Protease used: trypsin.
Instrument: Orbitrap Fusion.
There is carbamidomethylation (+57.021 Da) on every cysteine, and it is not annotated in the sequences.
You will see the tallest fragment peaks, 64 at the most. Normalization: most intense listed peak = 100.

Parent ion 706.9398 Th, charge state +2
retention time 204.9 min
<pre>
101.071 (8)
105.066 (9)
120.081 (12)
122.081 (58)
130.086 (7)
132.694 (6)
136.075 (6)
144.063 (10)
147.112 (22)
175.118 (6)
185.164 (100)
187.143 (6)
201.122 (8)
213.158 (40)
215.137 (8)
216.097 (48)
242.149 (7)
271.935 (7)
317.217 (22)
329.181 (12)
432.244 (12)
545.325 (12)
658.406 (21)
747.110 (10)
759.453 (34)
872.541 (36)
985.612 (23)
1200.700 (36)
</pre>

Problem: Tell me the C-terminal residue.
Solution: The residue is lysine (K).

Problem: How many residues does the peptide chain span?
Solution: 13 amino acid residues.

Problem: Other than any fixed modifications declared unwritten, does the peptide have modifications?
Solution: No, there is none to report.

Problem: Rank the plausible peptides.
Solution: IVSQLLTLLDGLK
ID confidence: very strong

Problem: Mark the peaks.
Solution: 101.071 is imm. Q; 130.086 is y1-NH3+; 147.112 is y1+; 185.164 is a2+; 187.143 is LT-CO internal; 213.158 is b2+; 215.137 is LT internal; 216.097 is SQ internal; 242.149 is QL internal; 317.217 is y3+; 329.181 is SQL internal; 432.244 is y4+; 545.325 is y5+; 658.406 is y6+; 759.453 is y7+; 872.541 is y8+; 985.612 is y9+; 1200.700 is y11+